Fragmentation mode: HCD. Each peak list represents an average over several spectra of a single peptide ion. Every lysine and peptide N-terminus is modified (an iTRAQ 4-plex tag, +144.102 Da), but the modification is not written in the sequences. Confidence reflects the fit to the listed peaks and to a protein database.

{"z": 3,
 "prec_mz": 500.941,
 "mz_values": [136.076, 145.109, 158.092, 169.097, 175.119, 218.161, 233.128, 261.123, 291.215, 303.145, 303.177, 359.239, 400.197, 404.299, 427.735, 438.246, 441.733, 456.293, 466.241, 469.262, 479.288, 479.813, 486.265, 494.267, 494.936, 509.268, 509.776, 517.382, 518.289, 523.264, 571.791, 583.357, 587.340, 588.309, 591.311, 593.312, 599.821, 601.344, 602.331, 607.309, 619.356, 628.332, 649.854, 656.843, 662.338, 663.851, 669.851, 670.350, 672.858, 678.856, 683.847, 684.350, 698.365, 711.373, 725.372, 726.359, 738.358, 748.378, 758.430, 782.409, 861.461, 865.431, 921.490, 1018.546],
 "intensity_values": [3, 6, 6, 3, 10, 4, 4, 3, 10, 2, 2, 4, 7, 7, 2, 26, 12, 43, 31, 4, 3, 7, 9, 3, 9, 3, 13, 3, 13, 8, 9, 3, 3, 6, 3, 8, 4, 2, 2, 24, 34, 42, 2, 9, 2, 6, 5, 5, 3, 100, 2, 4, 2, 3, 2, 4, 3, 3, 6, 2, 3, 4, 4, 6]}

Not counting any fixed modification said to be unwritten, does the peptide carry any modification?
No.

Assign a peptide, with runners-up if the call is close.
TGYPYRYPALR (99%)

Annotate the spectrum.
| m/z | ion |
|---|---|
| 136.08 | Y immonium |
| 145.11 | intact tag |
| 158.09 | y1-NH3 |
| 169.10 | PA internal |
| 175.12 | y1 |
| 218.16 | a1 |
| 233.13 | YP-CO internal |
| 261.12 | YP internal |
| 303.18 | b2 |
| 359.24 | y3 |
| 438.25 | a3 |
| 441.73 | b6 2+ |
| 456.29 | y4 |
| 466.24 | b3 |
| 494.94 | precursor-H2O 3+ |
| 509.78 | y8-NH3 2+ |
| 518.29 | y8 2+ |
| 523.26 | b7 2+ |
| 571.79 | b8 2+ |
| 591.31 | y9-NH3 2+ |
| 599.82 | y9 2+ |
| 602.33 | y5-NH3 |
| 607.31 | b9 2+ |
| 619.36 | y5 |
| 628.33 | y10 2+ |
| 663.85 | b10 2+ |
| 698.37 | a5 |
| 726.36 | b5 |
| 748.38 | PYRYPA internal |
| 758.43 | y6-NH3 |
| 865.43 | b6-NH3 |
| 921.49 | y7-NH3 |
| 1018.55 | y8-NH3 |

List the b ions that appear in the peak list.
b2, b3, b5, b6, b7, b8, b9 and b10.

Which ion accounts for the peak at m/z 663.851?
The signal at m/z 663.851 corresponds to b10 2+, namely the first 10 residues (TGYPYRYPAL), charge 2+.